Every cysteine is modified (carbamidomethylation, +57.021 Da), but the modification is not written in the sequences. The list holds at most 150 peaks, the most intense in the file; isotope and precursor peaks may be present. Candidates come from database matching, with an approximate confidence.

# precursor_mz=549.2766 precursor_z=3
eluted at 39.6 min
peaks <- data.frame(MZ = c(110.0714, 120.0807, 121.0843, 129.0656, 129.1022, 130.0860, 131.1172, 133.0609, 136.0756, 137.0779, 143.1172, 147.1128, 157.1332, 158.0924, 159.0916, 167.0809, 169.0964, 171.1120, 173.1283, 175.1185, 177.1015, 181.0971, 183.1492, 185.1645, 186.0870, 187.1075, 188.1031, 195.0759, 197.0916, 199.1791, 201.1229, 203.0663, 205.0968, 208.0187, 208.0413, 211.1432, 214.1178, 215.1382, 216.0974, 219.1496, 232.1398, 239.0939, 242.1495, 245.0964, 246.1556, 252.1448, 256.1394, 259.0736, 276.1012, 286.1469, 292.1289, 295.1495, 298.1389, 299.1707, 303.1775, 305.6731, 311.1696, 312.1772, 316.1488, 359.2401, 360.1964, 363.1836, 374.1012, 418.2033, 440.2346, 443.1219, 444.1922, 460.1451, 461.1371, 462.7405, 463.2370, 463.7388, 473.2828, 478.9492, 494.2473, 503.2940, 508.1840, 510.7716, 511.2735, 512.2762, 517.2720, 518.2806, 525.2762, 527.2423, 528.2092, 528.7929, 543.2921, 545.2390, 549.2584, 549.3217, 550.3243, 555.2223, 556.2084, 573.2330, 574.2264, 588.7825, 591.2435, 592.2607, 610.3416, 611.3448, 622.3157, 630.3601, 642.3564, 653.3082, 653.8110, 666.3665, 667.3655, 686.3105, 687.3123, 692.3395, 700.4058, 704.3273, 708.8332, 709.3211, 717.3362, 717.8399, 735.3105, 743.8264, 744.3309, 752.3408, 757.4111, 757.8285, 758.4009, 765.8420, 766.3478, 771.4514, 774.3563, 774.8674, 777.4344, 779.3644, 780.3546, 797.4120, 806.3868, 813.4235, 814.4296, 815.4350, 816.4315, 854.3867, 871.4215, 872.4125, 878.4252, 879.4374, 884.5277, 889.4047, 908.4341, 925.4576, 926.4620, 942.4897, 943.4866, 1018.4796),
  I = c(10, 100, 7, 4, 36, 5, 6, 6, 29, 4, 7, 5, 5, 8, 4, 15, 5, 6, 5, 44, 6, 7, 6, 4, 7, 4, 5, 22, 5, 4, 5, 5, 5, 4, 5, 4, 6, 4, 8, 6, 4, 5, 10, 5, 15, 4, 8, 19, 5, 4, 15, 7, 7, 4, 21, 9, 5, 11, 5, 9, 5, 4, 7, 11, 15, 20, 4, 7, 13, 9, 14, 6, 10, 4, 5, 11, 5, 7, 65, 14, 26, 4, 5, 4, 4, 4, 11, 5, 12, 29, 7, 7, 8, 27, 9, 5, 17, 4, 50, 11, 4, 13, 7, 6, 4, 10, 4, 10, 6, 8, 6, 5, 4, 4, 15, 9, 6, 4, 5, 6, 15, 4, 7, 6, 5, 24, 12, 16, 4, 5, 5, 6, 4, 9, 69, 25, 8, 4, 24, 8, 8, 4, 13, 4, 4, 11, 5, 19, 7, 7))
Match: QM[Oxidation]DSLLQGFVAQHR (0.99)
Mods: oxidation on M2; Chemical formula: C70H112N22O22S; Mass error: +2.3 ppm; Bonds covered: 10 of 13; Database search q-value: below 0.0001
Annotation: H immonium at 110.0714, F immonium at 120.0807, F immonium 13C at 121.0843, int VA-CO at 143.1172, y1-NH3 at 158.0924, int VA at 171.1120, int SL-CO at 173.1283, y1 at 175.1185, int GF-CO at 177.1015, int QG at 186.0870, int SL at 201.1229, int DS at 203.0663, int GF at 205.0968, int LQ at 242.1495, y4++ at 256.1394, b2-NH3 at 259.0736, b2 at 276.1012, y2-NH3 at 295.1495, int DSL-H2O at 298.1389, int LQG at 299.1707, y5++ at 305.6731, y2 at 312.1772, int DSL at 316.1488, b3-NH3 at 374.1012, y3 at 440.2346, b4-H2O at 460.1451, b4-NH3 at 461.1371, y8-NH3++ at 463.2370, y8-NH3++ 13C at 463.7388, y4-NH3 at 494.2473, y4 at 511.2735, y4 13C at 512.2762, b5-CH4SO at 527.2423, b5-H2O at 573.2330, b5 at 591.2435, y5 at 610.3416, y5 13C at 611.3448, b6-H2O at 686.3105, b6-H2O 13C at 687.3123, b6 at 704.3273, y6 at 757.4111, y7-NH3 at 797.4120, y7 at 814.4296, y7 13C at 815.4350, y7 13C2 at 816.4315, b8 at 889.4047, y8-NH3 at 925.4576, y8-NH3 13C at 926.4620, y8 at 942.4897, y8 13C at 943.4866

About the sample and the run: Digestion protease: trypsin. Mass spectrometer Q Exactive, fragmentation HCD.